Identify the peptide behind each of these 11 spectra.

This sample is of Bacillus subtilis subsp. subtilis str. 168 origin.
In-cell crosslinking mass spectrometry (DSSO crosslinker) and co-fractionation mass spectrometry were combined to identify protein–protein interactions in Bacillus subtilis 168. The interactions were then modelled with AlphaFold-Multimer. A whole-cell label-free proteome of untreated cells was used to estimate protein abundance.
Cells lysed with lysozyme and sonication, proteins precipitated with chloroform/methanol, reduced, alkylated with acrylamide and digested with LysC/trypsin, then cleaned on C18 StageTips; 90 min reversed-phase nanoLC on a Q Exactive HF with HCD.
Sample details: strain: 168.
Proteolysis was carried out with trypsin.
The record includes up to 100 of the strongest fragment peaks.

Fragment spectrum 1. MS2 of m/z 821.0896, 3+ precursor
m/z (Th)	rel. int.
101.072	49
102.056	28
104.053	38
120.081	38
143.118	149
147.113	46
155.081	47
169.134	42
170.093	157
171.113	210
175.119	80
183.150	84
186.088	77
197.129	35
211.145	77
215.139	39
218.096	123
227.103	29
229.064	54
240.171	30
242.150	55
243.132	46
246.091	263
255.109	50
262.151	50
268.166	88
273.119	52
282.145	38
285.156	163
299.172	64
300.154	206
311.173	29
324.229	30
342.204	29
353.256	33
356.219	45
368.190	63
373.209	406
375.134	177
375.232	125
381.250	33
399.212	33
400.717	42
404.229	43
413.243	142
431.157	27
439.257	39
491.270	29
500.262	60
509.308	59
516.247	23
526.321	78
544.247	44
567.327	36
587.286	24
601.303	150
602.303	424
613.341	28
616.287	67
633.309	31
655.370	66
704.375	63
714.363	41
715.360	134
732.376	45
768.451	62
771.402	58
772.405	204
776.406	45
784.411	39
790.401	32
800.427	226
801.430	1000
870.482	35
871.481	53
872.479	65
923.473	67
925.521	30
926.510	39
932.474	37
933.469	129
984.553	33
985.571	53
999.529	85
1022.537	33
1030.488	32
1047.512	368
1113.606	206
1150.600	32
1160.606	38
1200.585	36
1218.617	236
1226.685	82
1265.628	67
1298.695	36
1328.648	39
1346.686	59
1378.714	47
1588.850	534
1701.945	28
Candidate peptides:
1. NMELGQSIPIIDQVFYITSHR (secure)
Theoretical neutral mass: 2460.2471 Da | Precursor mass error: -0.1 ppm | Share of listed intensity explained: 19% | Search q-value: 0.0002 | Protein's organism: Bacillus subtilis
Annotated peaks:
ion	m/z
y1	175.119
y3	399.212
y4	500.262
y5	613.341
y6	776.406
y7	923.473
y8	1022.537
y9	1150.600
y10	1265.628
y11	1378.714
y13	1588.850
y14	1701.945
b2	246.091
b3	375.134
b2-NH3	229.064
a2	218.096
Imm-Q	101.072
Imm-E	102.056
Imm-M	104.053
Imm-F	120.081

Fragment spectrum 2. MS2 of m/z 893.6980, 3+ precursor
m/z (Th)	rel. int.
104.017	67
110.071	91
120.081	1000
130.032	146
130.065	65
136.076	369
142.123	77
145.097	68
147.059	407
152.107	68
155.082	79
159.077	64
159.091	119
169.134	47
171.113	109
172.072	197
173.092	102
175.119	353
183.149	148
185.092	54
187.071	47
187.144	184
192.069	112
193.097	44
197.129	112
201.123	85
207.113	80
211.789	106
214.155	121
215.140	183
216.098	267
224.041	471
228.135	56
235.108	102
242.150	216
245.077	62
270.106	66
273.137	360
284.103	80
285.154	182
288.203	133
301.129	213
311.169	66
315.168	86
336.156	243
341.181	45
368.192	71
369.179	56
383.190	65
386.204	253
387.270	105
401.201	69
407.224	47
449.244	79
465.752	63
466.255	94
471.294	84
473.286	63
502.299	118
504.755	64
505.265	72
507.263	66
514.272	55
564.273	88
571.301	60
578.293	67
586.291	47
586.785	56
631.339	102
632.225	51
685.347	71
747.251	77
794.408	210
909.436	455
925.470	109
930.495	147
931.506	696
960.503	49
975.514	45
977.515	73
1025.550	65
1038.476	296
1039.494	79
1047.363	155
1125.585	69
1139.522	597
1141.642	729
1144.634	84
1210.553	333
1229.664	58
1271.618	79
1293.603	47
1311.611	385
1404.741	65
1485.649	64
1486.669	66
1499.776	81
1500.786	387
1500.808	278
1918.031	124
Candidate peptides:
1. NWDDTDENGFC[+71.0371]TATEDYEDVIR (probable)
Protein's organism: Bacillus subtilis
Annotated peaks:
ion	m/z
y1	175.119
y2	288.203
y3	387.270
y4	502.299
y5	631.339
y6	794.408
y7	909.436
y8	1038.476
y9	1139.522
y10	1210.553
y11	1311.611
y12	1485.649
b2	301.129
b5	632.225
b6	747.251
b9	1047.363
y11-H2O	1293.603
b2-NH3	284.103
a2	273.137
Imm-F	120.081
Imm-Y	136.076
Imm-W	159.091

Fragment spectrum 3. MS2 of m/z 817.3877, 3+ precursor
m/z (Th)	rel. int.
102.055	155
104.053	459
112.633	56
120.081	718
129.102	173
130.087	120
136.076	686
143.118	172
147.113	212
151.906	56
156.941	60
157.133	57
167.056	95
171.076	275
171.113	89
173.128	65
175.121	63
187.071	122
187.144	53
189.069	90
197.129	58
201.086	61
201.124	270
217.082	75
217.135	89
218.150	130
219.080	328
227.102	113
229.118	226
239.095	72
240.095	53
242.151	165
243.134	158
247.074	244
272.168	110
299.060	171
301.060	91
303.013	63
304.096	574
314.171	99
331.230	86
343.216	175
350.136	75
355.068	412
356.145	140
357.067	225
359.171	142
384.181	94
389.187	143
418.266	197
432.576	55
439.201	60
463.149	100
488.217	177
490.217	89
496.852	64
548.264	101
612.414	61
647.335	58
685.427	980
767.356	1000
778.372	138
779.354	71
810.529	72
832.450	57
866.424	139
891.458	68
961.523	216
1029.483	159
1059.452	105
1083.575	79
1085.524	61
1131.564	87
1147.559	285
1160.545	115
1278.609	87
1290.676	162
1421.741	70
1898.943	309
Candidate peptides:
1. DMGIALEEAELMGEEM(+15.99)PGLSLAK (probable)
Theoretical neutral mass: 2449.1427 Da | Precursor mass error: -0.6 ppm | Share of listed intensity explained: 40% | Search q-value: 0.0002 | Protein's organism: Bacillus subtilis
Annotated peaks:
ion	m/z
y1	147.113
y2	218.150
y3	331.230
y4	418.266
y7	685.427
y7++	343.216
y8	832.450
y11	1147.559
y12	1278.609
b2	247.074
b3	304.096
b5	488.217
y1-H2O	129.102
y1-NH3	130.087
y2-NH3	201.124
y11-CH4SO	1083.575
y18-CH4SO	1898.943
a2	219.080
int GIA	242.151
int ALE	314.171
int GEEM(+15.99)	463.149
Imm-E	102.055
Imm-M	104.053

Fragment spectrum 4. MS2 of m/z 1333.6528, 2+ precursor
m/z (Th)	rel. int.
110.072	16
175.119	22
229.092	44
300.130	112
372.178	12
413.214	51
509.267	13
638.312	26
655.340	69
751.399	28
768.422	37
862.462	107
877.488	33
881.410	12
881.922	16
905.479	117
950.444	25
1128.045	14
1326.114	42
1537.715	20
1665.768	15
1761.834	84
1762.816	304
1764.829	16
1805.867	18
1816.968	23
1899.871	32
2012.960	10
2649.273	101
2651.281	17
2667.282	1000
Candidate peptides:
1. NNAILELHPGAGGTESQDWGSMLLR (probable)
Theoretical neutral mass: 2665.2918 Da | Precursor mass error: -0.3 ppm | Share of listed intensity explained: 32% | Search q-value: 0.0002 | Protein's organism: Bacillus subtilis
Annotated peaks:
ion	m/z
y1	175.119
y7	862.462
y17	1761.834
y17++	881.410
b2	229.092
b3	300.130
b4	413.214
b6	655.340
b7	768.422
b8	905.479
b5-NH3	509.267
b6-NH3	638.312
b7-NH3	751.399
a8	877.488
Imm-H	110.072

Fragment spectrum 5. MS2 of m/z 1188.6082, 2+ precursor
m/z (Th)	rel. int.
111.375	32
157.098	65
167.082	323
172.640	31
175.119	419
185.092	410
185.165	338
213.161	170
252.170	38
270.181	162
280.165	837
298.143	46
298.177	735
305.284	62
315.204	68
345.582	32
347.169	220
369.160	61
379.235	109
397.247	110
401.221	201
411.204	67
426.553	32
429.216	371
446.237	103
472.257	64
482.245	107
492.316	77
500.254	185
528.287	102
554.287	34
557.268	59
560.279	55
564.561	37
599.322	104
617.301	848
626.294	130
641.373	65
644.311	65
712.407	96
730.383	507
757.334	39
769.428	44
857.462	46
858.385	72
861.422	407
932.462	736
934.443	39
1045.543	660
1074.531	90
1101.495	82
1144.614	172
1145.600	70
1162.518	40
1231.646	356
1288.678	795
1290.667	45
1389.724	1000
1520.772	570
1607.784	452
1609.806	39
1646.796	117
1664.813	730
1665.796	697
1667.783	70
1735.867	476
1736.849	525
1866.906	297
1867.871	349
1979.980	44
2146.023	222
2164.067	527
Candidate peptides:
1. VIPSIMAGSMTGSVIAMIGNVGDR (secure)
Theoretical neutral mass: 2375.2011 Da | Precursor mass error: +0.3 ppm | Share of listed intensity explained: 78% | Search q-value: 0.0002 | Protein's organism: Bacillus subtilis
Annotated peaks:
ion	m/z
y1	175.119
y3	347.169
y4	446.237
y5	560.279
y6	617.301
y7	730.383
y8	861.422
y9	932.462
y10	1045.543
y11	1144.614
y12	1231.646
y13	1288.678
y14	1389.724
y15	1520.772
y16	1607.784
y17	1664.813
y18	1735.867
y19	1866.906
y20	1979.980
y22	2164.067
b2	213.161
b4	397.247
b6	641.373
b7	712.407
b8	769.428
y4-NH3	429.216
y17-H2O	1646.796
y22-H2O	2146.023
b4-H2O	379.235
b5-H2O	492.316
a2	185.165
int VG	157.098
int PS-H2O	167.082
int PS	185.092
int IPS-H2O	280.165
int IPS	298.177
int PSIMA	500.254

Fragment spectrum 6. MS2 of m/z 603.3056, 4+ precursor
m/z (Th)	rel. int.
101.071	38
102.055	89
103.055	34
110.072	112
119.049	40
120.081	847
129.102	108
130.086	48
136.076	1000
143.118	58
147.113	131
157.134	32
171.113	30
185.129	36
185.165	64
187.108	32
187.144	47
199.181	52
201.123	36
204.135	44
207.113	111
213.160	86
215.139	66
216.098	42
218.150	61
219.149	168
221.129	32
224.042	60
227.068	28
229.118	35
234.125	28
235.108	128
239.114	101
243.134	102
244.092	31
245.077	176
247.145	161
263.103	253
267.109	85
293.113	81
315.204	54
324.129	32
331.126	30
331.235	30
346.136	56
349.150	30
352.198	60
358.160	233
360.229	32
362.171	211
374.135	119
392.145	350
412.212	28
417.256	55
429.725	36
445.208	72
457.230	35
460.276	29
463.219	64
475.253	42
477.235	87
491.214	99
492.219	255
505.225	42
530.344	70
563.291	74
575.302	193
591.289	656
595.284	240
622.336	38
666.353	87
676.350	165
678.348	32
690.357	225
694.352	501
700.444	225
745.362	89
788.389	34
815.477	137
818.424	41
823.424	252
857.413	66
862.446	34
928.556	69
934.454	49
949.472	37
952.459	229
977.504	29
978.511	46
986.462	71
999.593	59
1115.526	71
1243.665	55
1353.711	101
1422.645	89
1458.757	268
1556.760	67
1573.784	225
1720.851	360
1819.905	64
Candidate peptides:
1. HEGPAVVFDSQDEALDGIINRK (secure)
Theoretical neutral mass: 2409.1925 Da | Precursor mass error: +0.3 ppm | Share of listed intensity explained: 43% | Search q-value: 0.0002 | Protein's organism: Bacillus subtilis
Annotated peaks:
ion	m/z
y1	147.113
y3	417.256
y4	530.344
y6	700.444
y7	815.477
y8	928.556
y9	999.593
y11	1243.665
y11++	622.336
y13	1458.757
y14	1573.784
y15	1720.851
y16	1819.905
b2	267.109
b3	324.129
b5	492.219
b6	591.289
b7	690.357
b9	952.459
y1-H2O	129.102
y1-NH3	130.086
y12-H2O	1353.711
y14-NH3	1556.760
b9-H2O	934.454
a2	239.114
a6	563.291
int DSQ	331.126
int VFD	362.171
Imm-Q	101.071
Imm-E	102.055
Imm-H	110.072
Imm-F	120.081

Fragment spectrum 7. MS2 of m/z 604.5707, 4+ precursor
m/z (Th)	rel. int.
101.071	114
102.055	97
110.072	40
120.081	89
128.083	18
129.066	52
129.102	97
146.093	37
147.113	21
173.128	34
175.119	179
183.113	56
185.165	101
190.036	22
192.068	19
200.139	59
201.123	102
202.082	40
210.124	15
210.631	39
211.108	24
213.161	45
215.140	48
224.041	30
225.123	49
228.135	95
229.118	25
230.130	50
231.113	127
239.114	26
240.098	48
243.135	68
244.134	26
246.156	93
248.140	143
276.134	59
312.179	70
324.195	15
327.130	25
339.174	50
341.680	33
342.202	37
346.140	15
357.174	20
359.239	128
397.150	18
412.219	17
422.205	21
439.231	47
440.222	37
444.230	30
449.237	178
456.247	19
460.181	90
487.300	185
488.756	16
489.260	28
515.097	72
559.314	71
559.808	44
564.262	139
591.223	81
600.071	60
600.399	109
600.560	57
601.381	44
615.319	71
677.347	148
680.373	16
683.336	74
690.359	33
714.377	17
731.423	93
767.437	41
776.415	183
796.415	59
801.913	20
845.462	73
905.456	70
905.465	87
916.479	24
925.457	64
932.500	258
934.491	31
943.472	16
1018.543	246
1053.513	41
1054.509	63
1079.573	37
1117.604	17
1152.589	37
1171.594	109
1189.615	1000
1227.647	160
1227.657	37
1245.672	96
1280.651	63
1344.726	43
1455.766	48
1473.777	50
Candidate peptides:
1. QQSIKDIEEVQVLEVIDHHR (secure)
Theoretical neutral mass: 2414.2554 Da | Precursor mass error: -0.7 ppm | Share of listed intensity explained: 37% | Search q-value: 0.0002 | Protein's organism: Bacillus subtilis
Annotated peaks:
ion	m/z
y1	175.119
y2	312.179
y3	449.237
y3++	225.123
y4	564.262
y5	677.347
y5++	339.174
y6	776.415
y7	905.456
y8	1018.543
y9	1117.604
y9++	559.314
y10	1245.672
y11	1344.726
y12	1473.777
y13++	801.913
y7-H2O++	444.230
y10-H2O	1227.657
y12-H2O	1455.766
b2-H2O	239.114
b2-NH3	240.098
b3-NH3	327.130
b4-H2O	439.231
b6-NH3	683.336
b6-H2O++	341.680
b7-NH3	796.415
b8-NH3	925.457
b9-H2O	1053.513
b9-NH3	1054.509
b10-H2O	1152.589
b11-H2O	1280.651
b12-H2O++	690.359
a1	101.071
parent-H2O++++	600.071
int VLE	342.202
int EVQ	357.174
int EVQV	456.247
Imm-E	102.055
Imm-H	110.072

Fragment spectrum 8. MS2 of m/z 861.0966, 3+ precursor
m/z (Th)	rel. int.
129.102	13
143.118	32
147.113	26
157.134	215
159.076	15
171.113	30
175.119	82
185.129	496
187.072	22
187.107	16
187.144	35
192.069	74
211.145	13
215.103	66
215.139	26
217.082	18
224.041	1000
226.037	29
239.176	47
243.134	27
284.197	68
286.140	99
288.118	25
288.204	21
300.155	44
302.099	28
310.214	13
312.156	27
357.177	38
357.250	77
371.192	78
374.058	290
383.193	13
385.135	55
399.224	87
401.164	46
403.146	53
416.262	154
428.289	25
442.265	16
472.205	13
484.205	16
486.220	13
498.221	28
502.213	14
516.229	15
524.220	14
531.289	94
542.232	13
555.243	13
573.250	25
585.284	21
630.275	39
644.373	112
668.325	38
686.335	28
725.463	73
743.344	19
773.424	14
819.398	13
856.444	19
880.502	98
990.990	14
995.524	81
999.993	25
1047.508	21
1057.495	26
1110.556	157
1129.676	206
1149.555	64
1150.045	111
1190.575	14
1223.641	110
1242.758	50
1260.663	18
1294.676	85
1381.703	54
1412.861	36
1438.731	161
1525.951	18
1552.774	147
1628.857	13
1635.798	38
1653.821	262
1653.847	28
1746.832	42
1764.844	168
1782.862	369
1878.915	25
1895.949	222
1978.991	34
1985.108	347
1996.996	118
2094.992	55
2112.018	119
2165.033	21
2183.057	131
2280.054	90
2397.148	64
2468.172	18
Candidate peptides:
1. LAVDADTIETNGSAIDDHVIDQIR (secure)
Theoretical neutral mass: 2580.2667 Da | Precursor mass error: +0.5 ppm | Share of listed intensity explained: 60% | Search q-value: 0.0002 | Protein's organism: Bacillus subtilis
Annotated peaks:
ion	m/z
y1	175.119
y2	288.204
y3	416.262
y4	531.289
y5	644.373
y7	880.502
y8	995.524
y9	1110.556
y10	1223.641
y11	1294.676
y12	1381.703
y13	1438.731
y14	1552.774
y15	1653.821
y16	1782.862
y17	1895.949
y18	1996.996
y19	2112.018
y20	2183.057
y21++	1149.555
y22	2397.148
y23	2468.172
b2	185.129
b3	284.197
b4	399.224
b6	585.284
b7	686.335
y15-H2O	1635.798
y16-H2O	1764.844
y17-NH3	1878.915
y18-H2O	1978.991
y19-NH3	2094.992
y19-H2O++	1047.508
y20-H2O	2165.033
y22-NH3++	1190.575
b7-H2O	668.325
a2	157.134
int AV-CO	143.118
int SA	159.076
int AV	171.113
int DA	187.072
int VD-CO	187.107
int TI-CO	187.144
int VD	215.103
int TI	215.139
int DT	217.082
int IE	243.134
int AVD	286.140
int ADT	288.118
int AID	300.155
int DAD	302.099
int IDQ	357.177
int VDAD	401.164
int DADT	403.146

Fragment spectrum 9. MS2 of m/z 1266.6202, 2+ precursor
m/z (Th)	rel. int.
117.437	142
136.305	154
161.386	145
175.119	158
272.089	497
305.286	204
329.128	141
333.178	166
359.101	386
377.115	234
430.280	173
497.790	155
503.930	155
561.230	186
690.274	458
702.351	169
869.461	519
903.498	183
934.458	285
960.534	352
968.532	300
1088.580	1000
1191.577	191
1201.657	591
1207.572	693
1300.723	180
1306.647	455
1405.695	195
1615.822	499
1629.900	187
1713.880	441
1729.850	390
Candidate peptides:
1. DC[+71.0371]SIAEINPLVVTGDGNVM[+15.9949]ALDAK (probable)
Protein's organism: Bacillus subtilis
Annotated peaks:
ion	m/z
y3	333.178
y9	934.458
y12	1207.572
y13	1306.647
y14	1405.695
y16	1615.822
y17	1729.850
b3	377.115
b5	561.230
b6	690.274
b3-H2O	359.101

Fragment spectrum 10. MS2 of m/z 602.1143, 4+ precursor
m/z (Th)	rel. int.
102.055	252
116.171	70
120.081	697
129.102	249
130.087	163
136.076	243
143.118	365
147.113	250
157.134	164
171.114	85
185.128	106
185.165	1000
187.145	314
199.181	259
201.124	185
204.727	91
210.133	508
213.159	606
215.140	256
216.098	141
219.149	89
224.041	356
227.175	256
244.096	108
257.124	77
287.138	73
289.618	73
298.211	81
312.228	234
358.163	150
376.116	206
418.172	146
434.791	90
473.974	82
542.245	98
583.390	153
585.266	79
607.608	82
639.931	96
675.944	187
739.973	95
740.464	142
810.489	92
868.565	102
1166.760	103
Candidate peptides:
1. IVVLTNEGTEALLALGIKPVGAVK (probable)
Theoretical neutral mass: 2404.4305 Da | Precursor mass error: -1.0 ppm | Share of listed intensity explained: 37% | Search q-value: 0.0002 | Protein's organism: Bacillus subtilis
Annotated peaks:
ion	m/z
y1	147.113
y9	868.565
y9++	434.791
y12++	583.390
y13++	639.931
y15++	739.973
b2	213.159
b3	312.228
y1-H2O	129.102
y1-NH3	130.087
y17-NH3++	810.489
a2	185.165
Imm-E	102.055

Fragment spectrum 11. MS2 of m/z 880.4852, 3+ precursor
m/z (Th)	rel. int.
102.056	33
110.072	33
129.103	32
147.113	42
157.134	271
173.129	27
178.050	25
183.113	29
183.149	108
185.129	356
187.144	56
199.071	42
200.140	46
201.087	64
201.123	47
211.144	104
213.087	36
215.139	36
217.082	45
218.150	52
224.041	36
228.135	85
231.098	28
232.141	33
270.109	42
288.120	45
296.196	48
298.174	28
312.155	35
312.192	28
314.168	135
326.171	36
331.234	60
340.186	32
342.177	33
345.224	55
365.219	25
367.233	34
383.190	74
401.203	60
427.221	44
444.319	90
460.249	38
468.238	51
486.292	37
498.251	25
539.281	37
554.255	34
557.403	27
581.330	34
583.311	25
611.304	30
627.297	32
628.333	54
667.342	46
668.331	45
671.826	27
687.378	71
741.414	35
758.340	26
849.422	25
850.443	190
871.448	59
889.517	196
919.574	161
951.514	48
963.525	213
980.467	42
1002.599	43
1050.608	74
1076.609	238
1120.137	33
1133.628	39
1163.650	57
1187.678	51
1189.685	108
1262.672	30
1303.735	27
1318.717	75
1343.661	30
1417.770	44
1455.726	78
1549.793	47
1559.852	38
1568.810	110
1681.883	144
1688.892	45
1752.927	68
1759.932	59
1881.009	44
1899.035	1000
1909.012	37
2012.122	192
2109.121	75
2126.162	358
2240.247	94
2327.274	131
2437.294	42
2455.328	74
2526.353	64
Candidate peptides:
1. LAESLNLPLEQIMHMPQHILLAK (secure)
Theoretical neutral mass: 2638.4339 Da | Precursor mass error: -0.0 ppm | Share of listed intensity explained: 58% | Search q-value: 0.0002 | Protein's organism: Bacillus subtilis
Annotated peaks:
ion	m/z
y1	147.113
y2	218.150
y3	331.234
y4	444.319
y5	557.403
y8	919.574
y9	1050.608
y10	1187.678
y11	1318.717
y13	1559.852
y14	1688.892
y16	1899.035
y17	2012.122
y18	2126.162
y19++	1120.137
y20++	1163.650
y21	2455.328
y22	2526.353
b2	185.129
b3	314.168
b4	401.203
b6	628.333
b7	741.414
y1-H2O	129.103
y2-H2O	200.140
y2-NH3	201.123
y18-NH3	2109.121
y21-H2O	2437.294
b4-H2O	383.190
b6-NH3	611.304
b12-H2O	1303.735
a2	157.134
int LP-CO	183.149
int ES-H2O	199.071
int AE	201.087
int LP	211.144
int ES	217.082
int LN	228.135
int AES-H2O	270.109
int AES	288.120
int PLE	340.186
int PLEQI	581.330
Imm-E	102.056
Imm-H	110.072